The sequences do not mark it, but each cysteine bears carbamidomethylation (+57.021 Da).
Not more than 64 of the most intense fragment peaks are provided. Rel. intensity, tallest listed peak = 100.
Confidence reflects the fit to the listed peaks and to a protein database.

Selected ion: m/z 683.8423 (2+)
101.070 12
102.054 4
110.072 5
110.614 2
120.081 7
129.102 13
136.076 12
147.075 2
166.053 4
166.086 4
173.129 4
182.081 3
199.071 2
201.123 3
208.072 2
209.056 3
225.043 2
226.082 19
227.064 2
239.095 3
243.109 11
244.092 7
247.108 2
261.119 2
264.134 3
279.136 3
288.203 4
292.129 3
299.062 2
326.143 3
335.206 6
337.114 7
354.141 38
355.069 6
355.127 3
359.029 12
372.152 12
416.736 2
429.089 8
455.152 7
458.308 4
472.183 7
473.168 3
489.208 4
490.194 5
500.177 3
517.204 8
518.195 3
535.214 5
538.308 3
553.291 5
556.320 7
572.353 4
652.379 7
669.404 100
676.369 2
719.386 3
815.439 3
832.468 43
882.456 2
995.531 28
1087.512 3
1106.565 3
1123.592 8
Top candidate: ENQYYPNGIRL
How sure: 99%
Elemental formula: C61H91N17O19
Precursor mass error: +1.7 ppm
Bond coverage: 7 of 10
Organism: Homo sapiens
Order not shown by the fragments: E1-N2, G8-I9, R10-L11
Fragment matches:
y2 288.20
y4 458.31
y5 572.35
y6 669.40
y6(2+) 335.21
y7 832.47
y7(2+) 416.74
y8 995.53
y9 1123.59
b2 244.09
b3 372.15
b4 535.21
y6-NH3 652.38
y7-NH3 815.44
y9-NH3 1106.57
b2-H2O 226.08
b2-NH3 227.06
b3-H2O 354.14
b3-NH3 355.13
b4-H2O 517.20
a1 102.05
internal NQ 243.11
internal QY-CO 264.13
internal QY 292.13
internal PNGIR 538.31
immonium Q 101.07
immonium Y 136.08

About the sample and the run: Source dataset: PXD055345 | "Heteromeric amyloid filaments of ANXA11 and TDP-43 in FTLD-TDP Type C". Taxonomy: Homo sapiens. Sample details: material: prefrontal cortex, sarkosyl-insoluble filament extract; clinical group: FTLD-TDP type C; extract: sarkosyl-insoluble, chymotrypsin digest; fraction: 3. Protease: chymotrypsin. MS instrument: Q Exactive Plus | fragmentation: HCD.